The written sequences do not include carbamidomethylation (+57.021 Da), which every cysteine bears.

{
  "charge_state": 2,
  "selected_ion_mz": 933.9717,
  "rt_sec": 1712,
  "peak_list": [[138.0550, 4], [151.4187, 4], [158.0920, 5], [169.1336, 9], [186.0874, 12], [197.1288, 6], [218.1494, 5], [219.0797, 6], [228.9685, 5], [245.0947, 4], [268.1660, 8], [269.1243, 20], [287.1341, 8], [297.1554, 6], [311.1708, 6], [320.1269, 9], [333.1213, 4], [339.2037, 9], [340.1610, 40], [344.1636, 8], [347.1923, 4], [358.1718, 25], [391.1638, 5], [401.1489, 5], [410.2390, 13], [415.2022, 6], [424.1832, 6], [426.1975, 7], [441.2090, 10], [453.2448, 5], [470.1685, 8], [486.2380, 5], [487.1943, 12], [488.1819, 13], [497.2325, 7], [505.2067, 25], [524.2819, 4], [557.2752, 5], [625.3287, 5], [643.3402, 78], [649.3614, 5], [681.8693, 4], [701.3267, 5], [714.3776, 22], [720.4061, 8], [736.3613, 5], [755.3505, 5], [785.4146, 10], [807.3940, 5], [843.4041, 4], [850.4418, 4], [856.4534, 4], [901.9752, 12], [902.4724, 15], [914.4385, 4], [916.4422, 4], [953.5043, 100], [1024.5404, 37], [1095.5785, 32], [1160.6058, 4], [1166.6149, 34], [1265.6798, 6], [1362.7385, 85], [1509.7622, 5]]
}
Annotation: 158.0920: a2, 169.1336: internal PV-CO, 186.0874: b2, 197.1288: internal PV, 218.1494: y2, 219.0797: internal AM[+15.9949], 245.0947: internal M[+15.9949]P, 268.1660: internal PVA, 269.1243: b3-H2O, 287.1341: b3, 297.1554: internal PAQ, 311.1708: internal AAAP, 320.1269: internal TAM[+15.9949], 339.2037: internal PVAA, 340.1610: b4-H2O, 344.1636: internal M[+15.9949]PV, 347.1923: y3, 358.1718: b4, 391.1638: internal ATAM[+15.9949], 410.2390: internal PVAAA, 415.2022: internal AM[+15.9949]PV, 426.1975: internal PAQE, 441.2090: b5-CH4SO, 487.1943: b5-H2O, 488.1819: b5-NH3, 497.2325: internal PAQEA, 505.2067: b5, 625.3287: y6-H2O, 643.3402: y6, 681.8693: y15(2+), 701.3267: b7, 714.3776: y7, 785.4146: y8, 843.4041: b9, 850.4418: b10-CH4SO, 856.4534: y9, 901.9752: p-CH4SO(2+), 902.4724: p-CH4SO(2+) isotope, 914.4385: b10, 953.5043: y10, 1024.5404: y11, 1095.5785: y12, 1160.6058: b14-CH4SO, 1166.6149: y13, 1265.6798: y14, 1362.7385: y15, 1509.7622: y16
Matches:
* NATAM[+15.9949]PVAAAPAAAPAQEAK - 99%
Molecular formula: C79H131N23O27S
Calculated monoisotopic mass: 1865.9305 Da
Precursor mass error: -0.9 ppm
Explained intensity: 90%
Cleavages seen: 15 of 19
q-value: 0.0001
Observed mass: 1865.929 Da

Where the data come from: Recorded for this sample: organism: Metallosphaera javensis; material: whole cells; treatment: none (host monoculture). Proteolysis: trypsin. Spectra were acquired by HCD fragmentation; the instrument was Orbitrap Exploris 480.